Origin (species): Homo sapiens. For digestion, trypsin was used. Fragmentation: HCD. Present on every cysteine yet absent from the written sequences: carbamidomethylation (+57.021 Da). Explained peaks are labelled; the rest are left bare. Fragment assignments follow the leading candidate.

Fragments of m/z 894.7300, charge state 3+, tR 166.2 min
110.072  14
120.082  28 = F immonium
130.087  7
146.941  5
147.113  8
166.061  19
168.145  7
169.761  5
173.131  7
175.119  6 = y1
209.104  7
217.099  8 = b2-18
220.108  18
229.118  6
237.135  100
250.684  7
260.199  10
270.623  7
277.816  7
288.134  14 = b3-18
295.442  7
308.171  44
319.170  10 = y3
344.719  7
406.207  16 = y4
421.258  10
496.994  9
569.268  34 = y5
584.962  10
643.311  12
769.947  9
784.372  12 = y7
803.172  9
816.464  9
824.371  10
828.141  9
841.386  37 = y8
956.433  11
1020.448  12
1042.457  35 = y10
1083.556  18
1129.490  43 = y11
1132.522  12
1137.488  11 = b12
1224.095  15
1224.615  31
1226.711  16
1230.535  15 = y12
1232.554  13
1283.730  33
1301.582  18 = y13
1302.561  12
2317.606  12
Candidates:
1. FSASDLTN(+0.98)GADGMLATSSNGSQYSGSR (70%)
2. FSASDLTNGADGMLATSSNGSQYSGSR with an M+1 precursor (20%)
The extra dalton could be deamidation or an isotope peak.
From protein: Transcription factor Dp-1 (TFDP1, Q14186)
Organism: Homo sapiens
Neutral mass: 2681.168 Da